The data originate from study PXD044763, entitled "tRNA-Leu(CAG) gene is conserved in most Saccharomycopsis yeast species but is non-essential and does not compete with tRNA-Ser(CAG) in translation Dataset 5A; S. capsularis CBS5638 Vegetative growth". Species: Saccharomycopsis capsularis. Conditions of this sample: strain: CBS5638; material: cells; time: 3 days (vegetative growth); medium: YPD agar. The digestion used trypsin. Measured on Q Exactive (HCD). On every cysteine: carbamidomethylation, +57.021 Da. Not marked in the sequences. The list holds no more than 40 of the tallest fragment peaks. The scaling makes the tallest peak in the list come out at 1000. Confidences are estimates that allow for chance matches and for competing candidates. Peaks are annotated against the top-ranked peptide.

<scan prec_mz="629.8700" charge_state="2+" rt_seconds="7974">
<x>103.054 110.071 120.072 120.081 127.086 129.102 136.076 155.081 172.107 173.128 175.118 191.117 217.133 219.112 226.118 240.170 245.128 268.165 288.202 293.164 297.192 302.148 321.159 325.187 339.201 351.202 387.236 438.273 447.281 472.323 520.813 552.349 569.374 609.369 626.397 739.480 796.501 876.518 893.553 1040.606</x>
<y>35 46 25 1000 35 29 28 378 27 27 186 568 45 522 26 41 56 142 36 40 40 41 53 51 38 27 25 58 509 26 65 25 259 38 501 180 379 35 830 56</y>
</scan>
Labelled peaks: immonium F (120.081) | PG-CO internal (127.086) | PG internal (155.081) | y1 (175.118) | a2 (191.117) | FP-CO internal (217.133) | b2 (219.112) | GPA internal (226.118) | FP internal (245.128) | PGI internal (268.165) | y2 (288.202) | FPG internal (302.148) | PGIG internal (325.187) | IGPA internal (339.201) | y9^2 (447.281) | y4 (472.323) | y10^2 (520.813) | y5-NH3 (552.349) | y5 (569.374) | y6-NH3 (609.369) | y6 (626.397) | y7 (739.480) | y8 (796.501) | y9 (893.553)
ID: AFFPGIGPALLR
P(correct): 99%
Next best: -
Calculated monoisotopic mass: 1257.7234 Da
Precursor error: +1.6 ppm
Explained intensity: 91%
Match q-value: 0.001
Protein match: Carnitine:acyl carnitine antiporter (DASC09_011400, A0AAV5QHG9)